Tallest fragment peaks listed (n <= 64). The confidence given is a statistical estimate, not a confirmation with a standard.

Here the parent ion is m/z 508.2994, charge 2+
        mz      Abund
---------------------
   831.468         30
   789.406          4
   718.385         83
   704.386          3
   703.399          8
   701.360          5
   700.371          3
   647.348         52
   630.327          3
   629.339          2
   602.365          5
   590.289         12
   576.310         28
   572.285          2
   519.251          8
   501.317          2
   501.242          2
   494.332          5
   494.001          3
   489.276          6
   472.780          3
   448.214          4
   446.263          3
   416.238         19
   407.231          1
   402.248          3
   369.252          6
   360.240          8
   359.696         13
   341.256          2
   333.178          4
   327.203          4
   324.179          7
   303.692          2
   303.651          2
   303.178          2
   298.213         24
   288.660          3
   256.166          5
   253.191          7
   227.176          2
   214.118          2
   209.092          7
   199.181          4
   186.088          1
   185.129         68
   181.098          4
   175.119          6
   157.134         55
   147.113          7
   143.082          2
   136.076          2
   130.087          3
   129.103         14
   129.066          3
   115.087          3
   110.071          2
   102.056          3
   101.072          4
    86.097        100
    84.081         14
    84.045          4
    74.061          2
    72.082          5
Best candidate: ALIAASEGRK (99%)
Elemental formula: C43H78N14O14
Share of listed intensity explained: 83%
Measured neutral mass: 1014.584 Da
Stretches of unproven order: G8-R9
Fragment matches: 147.113 -> y1, 360.240 -> y3, 489.276 -> y4, 576.310 -> y5, 288.660 -> y5++, 647.348 -> y6, 324.179 -> y6++, 718.385 -> y7, 359.696 -> y7++, 831.468 -> y8, 416.238 -> y8++, 472.780 -> y9++, 185.129 -> b2, 298.213 -> b3, 369.252 -> b4, 129.103 -> y1-H2O, 130.087 -> y1-NH3, 629.339 -> y6-H2O, 630.327 -> y6-NH3, 700.371 -> y7-H2O, 701.360 -> y7-NH3, 407.231 -> y8-H2O++, 157.134 -> a2, 341.256 -> a4, 115.087 -> int. AA-CO, 143.082 -> int. AA, 199.181 -> int. LI-CO, 227.176 -> int. LI, 256.166 -> int. IAA, 84.045 -> immonium E-H2O, 84.081 -> immonium K-NH3, 86.097 -> immonium L/I, 102.056 -> immonium E

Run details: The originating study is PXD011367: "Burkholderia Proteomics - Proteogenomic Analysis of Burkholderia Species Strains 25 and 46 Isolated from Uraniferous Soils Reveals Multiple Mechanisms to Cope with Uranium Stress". This sample is of Burkholderia sp. H5.7(2011) origin. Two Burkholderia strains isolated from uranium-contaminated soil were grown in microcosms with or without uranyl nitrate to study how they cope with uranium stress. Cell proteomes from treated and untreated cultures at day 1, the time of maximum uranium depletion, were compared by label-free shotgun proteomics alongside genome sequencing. The sample: strain: SRS-46; genome: SAMN08567954; material: cells; treatment: uranyl nitrate; dose: 1000 µM uranium; time: 1 day; medium: 4 M medium with 0.04% yeast extract. Proteolysis: trypsin. The instrument used was Q Exactive.